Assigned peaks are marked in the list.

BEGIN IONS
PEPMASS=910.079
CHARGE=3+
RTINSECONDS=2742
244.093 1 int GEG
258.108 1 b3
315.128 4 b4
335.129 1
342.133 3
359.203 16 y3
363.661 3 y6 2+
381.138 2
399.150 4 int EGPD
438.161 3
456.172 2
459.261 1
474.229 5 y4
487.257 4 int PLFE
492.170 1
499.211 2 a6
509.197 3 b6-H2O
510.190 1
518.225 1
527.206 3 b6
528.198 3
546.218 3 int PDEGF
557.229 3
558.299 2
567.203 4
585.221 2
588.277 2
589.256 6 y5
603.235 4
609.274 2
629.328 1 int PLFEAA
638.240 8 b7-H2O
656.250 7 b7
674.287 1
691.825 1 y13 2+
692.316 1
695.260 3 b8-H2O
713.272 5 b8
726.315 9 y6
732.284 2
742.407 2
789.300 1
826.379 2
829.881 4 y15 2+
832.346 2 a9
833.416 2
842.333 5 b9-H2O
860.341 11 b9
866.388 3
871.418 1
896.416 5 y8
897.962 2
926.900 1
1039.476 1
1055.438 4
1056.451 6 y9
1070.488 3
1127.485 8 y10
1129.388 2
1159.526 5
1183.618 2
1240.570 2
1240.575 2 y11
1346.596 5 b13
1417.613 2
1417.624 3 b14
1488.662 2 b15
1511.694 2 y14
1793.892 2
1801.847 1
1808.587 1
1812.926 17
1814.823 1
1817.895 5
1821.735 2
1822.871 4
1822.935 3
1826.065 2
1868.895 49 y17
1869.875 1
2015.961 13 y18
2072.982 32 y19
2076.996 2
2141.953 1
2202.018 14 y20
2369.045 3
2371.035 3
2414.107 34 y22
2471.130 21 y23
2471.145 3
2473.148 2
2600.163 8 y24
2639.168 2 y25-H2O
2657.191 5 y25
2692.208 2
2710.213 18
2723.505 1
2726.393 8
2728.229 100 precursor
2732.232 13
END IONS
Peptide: AGEGPDEGFPLFEAALAC(cam)AVHDDPSR
Confidence in the match: near certain, 99%
Runners-up: none in contention
Modifications: carbamidomethylation on C18
Molecular formula: C118H174N32O41S
Matched intensity: 71%
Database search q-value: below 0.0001
Protein: Tetratricopeptide repeat family protein (CCNA_00141, A0A0H3C4K3)
Species: Caulobacter vibrioides
Precursor neutral mass: 2727.215 Da
Order taken from the database: P5-D6, P10-L11, A19-V20, P24-R26

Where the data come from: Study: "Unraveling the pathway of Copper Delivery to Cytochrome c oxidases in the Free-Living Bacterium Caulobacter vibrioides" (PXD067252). Species sampled: Caulobacter vibrioides NA1000. Conditions of this sample: strain: NA1000; material: whole cells. Peptides were generated by digestion with trypsin. The instrument used was timsTOF Pro.